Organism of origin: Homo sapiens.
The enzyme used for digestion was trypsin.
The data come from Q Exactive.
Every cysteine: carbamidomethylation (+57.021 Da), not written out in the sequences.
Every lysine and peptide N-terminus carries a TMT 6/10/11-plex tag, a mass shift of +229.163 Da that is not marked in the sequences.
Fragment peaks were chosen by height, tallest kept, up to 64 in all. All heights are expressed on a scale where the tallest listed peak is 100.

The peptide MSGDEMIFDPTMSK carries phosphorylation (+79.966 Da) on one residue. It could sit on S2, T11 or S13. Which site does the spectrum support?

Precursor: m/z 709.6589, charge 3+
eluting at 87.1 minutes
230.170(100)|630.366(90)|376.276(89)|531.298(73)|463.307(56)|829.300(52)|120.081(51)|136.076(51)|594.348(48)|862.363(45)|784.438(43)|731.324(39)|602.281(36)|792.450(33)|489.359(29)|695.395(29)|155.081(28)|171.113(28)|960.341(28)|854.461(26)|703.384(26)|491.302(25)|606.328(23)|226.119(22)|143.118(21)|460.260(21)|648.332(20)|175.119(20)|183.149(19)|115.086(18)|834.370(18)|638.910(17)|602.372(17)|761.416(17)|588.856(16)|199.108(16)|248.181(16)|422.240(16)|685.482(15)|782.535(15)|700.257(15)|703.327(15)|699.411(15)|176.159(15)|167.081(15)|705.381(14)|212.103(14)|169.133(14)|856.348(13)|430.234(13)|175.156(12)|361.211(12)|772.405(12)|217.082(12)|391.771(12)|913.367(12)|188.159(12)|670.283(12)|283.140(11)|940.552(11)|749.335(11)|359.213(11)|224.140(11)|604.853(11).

There is a fit between y4 at 695.395, y5 at 792.450 and b5 at 829.300 and S2, and none between y4 at 695.395, y5 at 792.450 and b5 at 829.300 and T11. Ion(s) y2 at 463.307, y3 at 594.348 and b5 at 829.300: match for S2, no match for S13. MS[+79.9663]GDEMIFDPTMSK, with S2 as the site.

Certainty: very high
Explained peaks:
376.276: y1
463.307: y2
594.348: y3
695.395: y4
792.450: y5
361.211: b1
700.257: b4
829.300: b5
960.341: b6
430.234: b2-H3PO4
602.281: b4-H3PO4
731.324: b5-H3PO4
862.363: b6-H3PO4
120.081: F immonium
230.170: cleaved tag